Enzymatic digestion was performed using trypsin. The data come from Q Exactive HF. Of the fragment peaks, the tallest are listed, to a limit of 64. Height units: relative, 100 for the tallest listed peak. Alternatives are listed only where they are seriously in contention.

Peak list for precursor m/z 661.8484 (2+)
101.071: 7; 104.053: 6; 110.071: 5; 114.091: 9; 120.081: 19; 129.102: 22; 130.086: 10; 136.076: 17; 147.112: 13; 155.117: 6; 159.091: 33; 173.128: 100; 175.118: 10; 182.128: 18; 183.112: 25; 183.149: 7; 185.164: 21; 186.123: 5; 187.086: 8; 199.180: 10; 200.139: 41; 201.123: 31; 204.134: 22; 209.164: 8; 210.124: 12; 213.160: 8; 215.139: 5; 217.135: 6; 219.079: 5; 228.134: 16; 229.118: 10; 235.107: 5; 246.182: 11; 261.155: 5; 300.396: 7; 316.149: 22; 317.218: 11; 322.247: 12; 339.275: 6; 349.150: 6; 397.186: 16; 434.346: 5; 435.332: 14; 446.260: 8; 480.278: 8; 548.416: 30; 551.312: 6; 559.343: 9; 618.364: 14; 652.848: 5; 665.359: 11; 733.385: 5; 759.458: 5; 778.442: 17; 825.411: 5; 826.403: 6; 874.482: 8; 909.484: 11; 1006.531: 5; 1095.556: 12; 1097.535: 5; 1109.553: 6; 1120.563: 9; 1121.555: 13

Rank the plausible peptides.
QVWMLNAYLGK, probability 0.99

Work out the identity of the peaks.
a1 101.071, Imm-M 104.053, y1-H2O 129.102, y1-NH3 130.086, Imm-Y 136.076, y1 147.112, Imm-W 159.091, y2-H2O 186.123, a2 200.139, y2 204.134, b2-H2O 210.124, b2 228.134, y3 317.218, NAY internal 349.150, b3-NH3 397.186, y4 480.278, y5 551.312, prec-H2O++ 652.848, y6 665.359, y7 778.442, b7-H2O 825.411, y8 909.484, y9 1095.556
Likely co-fragmented peptide: SLDMDSIIAEVK, charge 2, m/z 660.84; its peaks: b2 201.123, y2 246.182, b3 316.149, y4 446.260, y5 559.343, y7 759.458, y8 874.482